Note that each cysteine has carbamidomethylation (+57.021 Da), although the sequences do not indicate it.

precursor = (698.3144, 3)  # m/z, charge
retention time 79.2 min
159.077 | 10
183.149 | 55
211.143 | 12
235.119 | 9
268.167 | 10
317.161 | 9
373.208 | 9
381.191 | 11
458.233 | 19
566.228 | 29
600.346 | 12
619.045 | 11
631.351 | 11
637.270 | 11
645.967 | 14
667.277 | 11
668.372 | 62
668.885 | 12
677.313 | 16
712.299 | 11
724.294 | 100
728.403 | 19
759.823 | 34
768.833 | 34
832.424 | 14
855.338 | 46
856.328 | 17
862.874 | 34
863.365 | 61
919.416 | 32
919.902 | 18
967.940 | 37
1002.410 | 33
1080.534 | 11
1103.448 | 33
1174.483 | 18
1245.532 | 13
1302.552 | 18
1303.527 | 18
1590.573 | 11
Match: ASPLGMPHGAATFMGTCSGDK
Chance of being right: 99%
Molecular formula: C87H137N25O29S3
Matched intensity: 60%
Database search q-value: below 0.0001
Source protein: Inositol 1,4,5-trisphosphate-gated calcium channel ITPR3 (Itpr3, P70227)
Location: 2408-2428
Taxon: Mus musculus
Marked peaks: {"y7": 724.294, "PL-CO internal": 183.149, "y8": 855.338, "y19++": 967.940, "y15-H2O++": 759.823, "y17++": 862.874, "y15++": 768.833, "y9": 1002.410, "y10": 1103.448, "y18++": 919.416, "y5": 566.228, "y11": 1174.483, "y13": 1302.552, "y12": 1245.532, "PL internal": 211.143, "y6": 667.277, "PLG internal": 268.167, "b2": 159.077, "PH internal": 235.119}

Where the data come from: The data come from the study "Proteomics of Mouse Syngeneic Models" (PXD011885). Sample origin: Mus musculus. Sample conditions: strain: RENCA; tumor type: renal cancer; extract: membrane-enriched fraction. Digestion protease: trypsin. Which instrument and fragmentation? Q Exactive and HCD.